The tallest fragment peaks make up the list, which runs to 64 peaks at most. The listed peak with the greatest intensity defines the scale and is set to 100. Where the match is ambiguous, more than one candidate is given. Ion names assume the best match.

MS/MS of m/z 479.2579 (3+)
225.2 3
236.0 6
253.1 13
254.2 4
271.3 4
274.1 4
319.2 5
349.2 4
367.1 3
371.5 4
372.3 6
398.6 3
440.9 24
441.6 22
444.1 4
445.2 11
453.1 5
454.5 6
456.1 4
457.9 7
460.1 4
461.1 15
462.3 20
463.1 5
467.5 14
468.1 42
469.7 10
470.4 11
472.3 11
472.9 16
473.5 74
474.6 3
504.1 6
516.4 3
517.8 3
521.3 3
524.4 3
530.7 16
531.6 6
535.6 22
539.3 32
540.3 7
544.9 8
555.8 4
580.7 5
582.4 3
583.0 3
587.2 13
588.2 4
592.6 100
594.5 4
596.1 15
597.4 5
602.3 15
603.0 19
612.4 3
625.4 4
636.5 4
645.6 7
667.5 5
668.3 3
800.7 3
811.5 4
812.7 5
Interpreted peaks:
535.6 y10²⁺
592.6 y11²⁺
253.1 b2
539.3 b10²⁺
596.1 b11²⁺
462.3 b4-H2O
473.5 p-H2O³⁺
Call: DHNIRPGESAIVK
Match probability: 0.99
Not ruled out: none found
Mods: none
Formula: C61H102N20O20
Intensity explained: 39%
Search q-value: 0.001
Species: Homo sapiens
Neutral mass: 1434.752 Da
Order not shown by the fragments: D1-H2, I4-A10, V12-K13

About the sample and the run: Taxonomy: Homo sapiens. Cleaved with trypsin. Mass spectrometer: LTQ Orbitrap Velos. Fragmentation method: CID. Fragment m/z values are accurate only to about 0.5.